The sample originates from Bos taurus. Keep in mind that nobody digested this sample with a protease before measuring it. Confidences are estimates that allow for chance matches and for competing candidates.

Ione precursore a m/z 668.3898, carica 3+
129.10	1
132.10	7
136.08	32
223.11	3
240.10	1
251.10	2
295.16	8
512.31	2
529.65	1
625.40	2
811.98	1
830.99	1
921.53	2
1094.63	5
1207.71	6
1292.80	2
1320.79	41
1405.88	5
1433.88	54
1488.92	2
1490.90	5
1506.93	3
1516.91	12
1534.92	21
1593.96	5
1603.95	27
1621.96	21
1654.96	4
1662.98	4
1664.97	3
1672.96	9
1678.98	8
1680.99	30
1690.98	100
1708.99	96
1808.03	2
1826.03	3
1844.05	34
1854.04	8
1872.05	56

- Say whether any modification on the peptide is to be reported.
  No, none to report.

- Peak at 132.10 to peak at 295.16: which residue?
  The two peaks differ by 163.06; this matches tyrosine (Y), residue mass 163.06.

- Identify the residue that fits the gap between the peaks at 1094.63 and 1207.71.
  The two peaks differ by 113.08; this matches leucine or isoleucine (L/I), residue mass 113.08.

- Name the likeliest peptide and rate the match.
    LRLLEPTRDLLLTSSYL, secure, 99%

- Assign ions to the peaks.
  - y1, 132.10
- imm Y, 136.08
- int(SY-28), 223.11
- int(SY), 251.10
- y2, 295.16
- int(RLLE), 512.31
- b5, 625.40
- b9, 1094.63
- b10, 1207.71
- a11, 1292.80
- b11, 1320.79
- a12, 1405.88
- b12, 1433.88
- a13, 1506.93
- b13-18, 1516.91
- b13, 1534.92
- a14, 1593.96
- b14-18, 1603.95
- b14, 1621.96
- a15, 1680.99
- b15-18, 1690.98
- b15, 1708.99
- a16, 1844.05
- b16-18, 1854.04
- b16, 1872.05

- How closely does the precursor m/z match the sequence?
  The mass error is +0.6 ppm, as the calculated m/z is 668.3894.

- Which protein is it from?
  SLC3A2 protein (SLC3A2, Q08DL0), residues 331 to 347.

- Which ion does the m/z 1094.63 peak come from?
  At m/z 1094.63: b9, corresponding to the first 9 residues (LRLLEPTRD), charge 1+.

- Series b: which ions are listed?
  b5, b9, b10, b11, b12, b13, b14, b15 and b16.